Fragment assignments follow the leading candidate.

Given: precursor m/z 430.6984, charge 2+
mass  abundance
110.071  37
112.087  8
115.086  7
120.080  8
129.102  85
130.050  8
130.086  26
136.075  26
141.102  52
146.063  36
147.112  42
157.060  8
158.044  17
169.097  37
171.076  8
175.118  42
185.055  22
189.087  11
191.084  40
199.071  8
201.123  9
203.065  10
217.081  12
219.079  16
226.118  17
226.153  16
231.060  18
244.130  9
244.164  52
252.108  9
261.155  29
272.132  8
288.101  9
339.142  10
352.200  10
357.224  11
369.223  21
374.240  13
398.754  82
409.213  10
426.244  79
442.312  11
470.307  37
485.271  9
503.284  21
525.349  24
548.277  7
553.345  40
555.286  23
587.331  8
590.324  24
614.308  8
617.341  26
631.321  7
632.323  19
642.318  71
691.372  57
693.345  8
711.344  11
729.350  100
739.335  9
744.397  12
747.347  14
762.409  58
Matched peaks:
y(1)+ 175.12
y(3)+ 369.22
y(4)+ 426.24
y(5)+ 555.29
y(6)+ 642.32
y(7)+ 729.35
b(2)+ 219.08
y(3)-NH3+ 352.20
y(4)-NH3+ 409.21
y(7)-H2O+ 711.34
b(3)-H2O+ 288.10
a(2)+ 191.08
Imm-R-NH3 112.09
Call: MSSEGPPR, probability 99%
Monoisotopic mass: 859.3858 Da
Error: -4.1 ppm
Backbone bonds with an ion: 6 of 7
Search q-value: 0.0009
Organism: Homo sapiens
Measured neutral mass: 859.382 Da

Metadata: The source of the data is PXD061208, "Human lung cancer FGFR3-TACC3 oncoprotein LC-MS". Organism(s): Homo sapiens. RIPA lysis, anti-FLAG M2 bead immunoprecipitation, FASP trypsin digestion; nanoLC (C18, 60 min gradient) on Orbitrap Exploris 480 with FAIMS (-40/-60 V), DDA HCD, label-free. Conditions of this sample: strain: A549; material: cell lysate immunoprecipitate; genotype: FGFR3 overexpression; extract: anti-FLAG immunoprecipitation. Peptides were produced with trypsin as the protease. Spectra from Orbitrap Exploris 480, fragmentation method HCD.